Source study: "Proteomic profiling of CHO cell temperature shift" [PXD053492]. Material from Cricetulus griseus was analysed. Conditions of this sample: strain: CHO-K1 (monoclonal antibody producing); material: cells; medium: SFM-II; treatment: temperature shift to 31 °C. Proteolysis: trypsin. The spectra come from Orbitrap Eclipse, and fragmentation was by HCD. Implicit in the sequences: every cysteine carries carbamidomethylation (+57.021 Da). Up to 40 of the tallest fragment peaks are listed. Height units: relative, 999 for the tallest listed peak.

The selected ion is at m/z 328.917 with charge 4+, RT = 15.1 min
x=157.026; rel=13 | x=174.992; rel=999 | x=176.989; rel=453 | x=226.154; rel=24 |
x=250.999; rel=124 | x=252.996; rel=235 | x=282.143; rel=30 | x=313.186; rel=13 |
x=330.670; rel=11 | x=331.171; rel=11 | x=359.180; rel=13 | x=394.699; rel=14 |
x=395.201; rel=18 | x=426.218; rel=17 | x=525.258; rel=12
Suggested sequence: KPSPDAGPHGHGR 90%
PTMs: none
Share of listed intensity explained: 6%
Cleavages seen: 7 of 12
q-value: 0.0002
Annotation: b(2) (226.154), y(5) 2+ (282.143), b(3) (313.186), y(6) 2+ (330.670), y(7) 2+ (359.180), y(8) 2+ (394.699), y(4) (426.218)